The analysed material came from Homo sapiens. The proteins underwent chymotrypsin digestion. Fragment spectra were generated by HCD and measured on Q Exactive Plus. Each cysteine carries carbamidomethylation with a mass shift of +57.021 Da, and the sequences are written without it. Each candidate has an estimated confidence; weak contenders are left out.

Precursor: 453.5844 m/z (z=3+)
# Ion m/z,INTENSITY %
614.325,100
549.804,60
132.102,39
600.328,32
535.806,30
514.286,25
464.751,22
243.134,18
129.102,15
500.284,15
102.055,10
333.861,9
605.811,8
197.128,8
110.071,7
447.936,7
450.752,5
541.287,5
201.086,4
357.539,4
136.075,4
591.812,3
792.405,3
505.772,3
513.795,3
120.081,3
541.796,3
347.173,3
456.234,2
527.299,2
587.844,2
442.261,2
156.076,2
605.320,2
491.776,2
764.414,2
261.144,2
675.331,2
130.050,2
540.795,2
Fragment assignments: Imm-E = 102.055, y1 = 132.102, int(AE) = 201.086, y2-H2O = 243.134, y2 = 261.144, b7-NH3++ = 456.234, b7++ = 464.751, b8-NH3++ = 505.772, b8++ = 514.286, b9-H2O++ = 540.795, b9-NH3++ = 541.287, b9++ = 549.804, b10-H2O++ = 605.320, b10-NH3++ = 605.811, b10++ = 614.325
Putative IDs:
1) RTKREQEVAEL | fairly confident
Modifications: none
Molecular formula: C56H99N19O20
Mass error: -0.0 ppm
Precursor neutral mass: 1357.731 Da
Stretches of unproven order: R1-E7